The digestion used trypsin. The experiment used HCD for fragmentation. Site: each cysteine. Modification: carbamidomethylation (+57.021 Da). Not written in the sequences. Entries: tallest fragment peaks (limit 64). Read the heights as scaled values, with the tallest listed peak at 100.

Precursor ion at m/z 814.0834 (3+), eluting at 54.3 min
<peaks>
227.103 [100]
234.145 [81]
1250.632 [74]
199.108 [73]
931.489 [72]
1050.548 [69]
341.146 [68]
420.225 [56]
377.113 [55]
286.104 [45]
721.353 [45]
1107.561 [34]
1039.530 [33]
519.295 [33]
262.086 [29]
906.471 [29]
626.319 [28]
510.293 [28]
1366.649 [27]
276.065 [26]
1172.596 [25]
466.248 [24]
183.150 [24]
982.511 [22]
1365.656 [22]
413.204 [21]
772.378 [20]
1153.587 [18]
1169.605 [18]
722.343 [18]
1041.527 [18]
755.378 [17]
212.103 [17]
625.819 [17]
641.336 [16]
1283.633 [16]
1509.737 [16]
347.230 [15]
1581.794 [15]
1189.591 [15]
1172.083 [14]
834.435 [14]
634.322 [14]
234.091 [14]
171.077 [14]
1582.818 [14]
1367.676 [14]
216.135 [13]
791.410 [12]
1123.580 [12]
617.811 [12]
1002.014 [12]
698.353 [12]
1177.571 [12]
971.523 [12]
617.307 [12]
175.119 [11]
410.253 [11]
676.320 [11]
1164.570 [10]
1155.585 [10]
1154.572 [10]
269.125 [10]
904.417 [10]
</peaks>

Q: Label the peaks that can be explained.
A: 234.145 is y_2 +SK; 420.225 is y_3 +W; 519.295 is y_4 +V; 634.322 is y_5 +D; 721.353 is y_6 +S; 834.435 is y_7 +I; 931.489 is y_8 +P; 466.248 is y_8^2; 1189.591 is y_11 +GSN; 1002.014 is y_18^2; 1050.548 is y_19^2 +P; 1107.561 is y_20^2 +N; 1172.083 is y_21^2 +E; 227.103 is b_2 +PE; 341.146 is b_3 +N; 1123.580 is b_10; 626.319 is b_11^2 +Q; 698.353 is b_13^2 +GS; 1509.737 is b_14 +N; 755.378 is b_14^2; 216.135 is y_2-H2O; 1041.527 is y_19-H2O^2; 617.811 is b_11-NH3^2; 199.108 is a_2; 212.103 is internal-NP; 269.125 is internal-NPG; 410.253 is internal-PGVR; 413.204 is internal-PISD

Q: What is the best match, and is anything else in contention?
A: PENPGVRPLYQGSNPISDVWSK - confident

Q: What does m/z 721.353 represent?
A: The ion at m/z 721.353 is y_6, corresponding to the last 6 residues (SDVWSK), charge 1+.

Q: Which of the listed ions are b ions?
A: b2, b3, b10, b11, b13 and b14.

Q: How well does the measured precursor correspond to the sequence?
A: The mass error is +4.1 ppm, as the calculated m/z is 814.0800.